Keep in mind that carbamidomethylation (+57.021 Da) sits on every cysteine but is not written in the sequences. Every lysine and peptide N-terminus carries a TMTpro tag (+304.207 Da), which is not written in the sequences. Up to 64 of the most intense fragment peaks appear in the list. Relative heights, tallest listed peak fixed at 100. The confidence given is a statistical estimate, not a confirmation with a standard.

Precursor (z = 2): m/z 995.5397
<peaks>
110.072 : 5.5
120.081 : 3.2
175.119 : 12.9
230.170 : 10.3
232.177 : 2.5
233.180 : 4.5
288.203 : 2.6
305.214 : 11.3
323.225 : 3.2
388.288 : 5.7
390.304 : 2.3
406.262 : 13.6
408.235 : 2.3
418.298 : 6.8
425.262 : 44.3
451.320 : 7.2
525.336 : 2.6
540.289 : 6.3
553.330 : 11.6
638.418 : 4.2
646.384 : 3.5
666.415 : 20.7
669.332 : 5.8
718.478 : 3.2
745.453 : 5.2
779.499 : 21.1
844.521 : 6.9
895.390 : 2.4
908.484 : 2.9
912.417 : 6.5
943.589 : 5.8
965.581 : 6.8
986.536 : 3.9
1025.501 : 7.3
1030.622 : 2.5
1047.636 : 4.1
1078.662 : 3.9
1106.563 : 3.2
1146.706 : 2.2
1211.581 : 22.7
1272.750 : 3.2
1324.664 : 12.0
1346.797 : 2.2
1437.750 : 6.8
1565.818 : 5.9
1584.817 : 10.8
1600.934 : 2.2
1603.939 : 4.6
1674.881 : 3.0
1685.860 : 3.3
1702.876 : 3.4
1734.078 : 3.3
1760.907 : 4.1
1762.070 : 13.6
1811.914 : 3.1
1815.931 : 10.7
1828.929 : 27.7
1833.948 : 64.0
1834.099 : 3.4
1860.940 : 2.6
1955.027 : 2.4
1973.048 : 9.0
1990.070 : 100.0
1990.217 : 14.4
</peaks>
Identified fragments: y1 +R (175.119), y2 +I (288.203), y3 +H (425.262), y4 +D (540.289), y5 +E (669.332), y7 +NE (912.417), y8 +I (1025.501), y9 +W (1211.581), y10 +I (1324.664), y11 +L (1437.750), y12 +F (1584.817), b1 +T (406.262), b2 +F (553.330), b3 +L (666.415), b4 +I (779.499), b5 +W (965.581), b6 +I (1078.662), b10 (1565.818), b11 +H (1702.876), b12(2+) +I (908.484), y3-17 (408.235), y7-17 (895.390), b11-17 (1685.860), a2 (525.336), a3 (638.418), a11 (1674.881), p-18(2+) (986.536), p (1990.070), immonium H (110.072), immonium F (120.081), cleaved tag (305.214)
Peptide: TFLIWINEEDHIR
Certainty: near certain, 99%
Next best: none in contention
Chemical formula: C86[13C]7H141N21[15N]2O25
Error: +0.2 ppm
Bond coverage: 11 of 12
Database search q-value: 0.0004
Source protein: Creatine kinase S-type, mitochondrial (CKMT2, A0A9F2N2V7)
Position in protein: 258-270
Organism: Python bivittatus
Measured neutral mass: 1989.065 Da
Order taken from the database: N7-E8

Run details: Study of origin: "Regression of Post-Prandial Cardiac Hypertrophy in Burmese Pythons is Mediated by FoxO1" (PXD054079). The sample was taken from Python bivittatus. Sample conditions: material: heart ventricle tissue; mixed: pooled feeding timepoints (TMT multiplex). Peptides were produced with trypsin as the protease. The instrument in this experiment was Q Exactive HF-X. Fragment m/z values are singly charged equivalents where a charge could be assigned, and as recorded otherwise.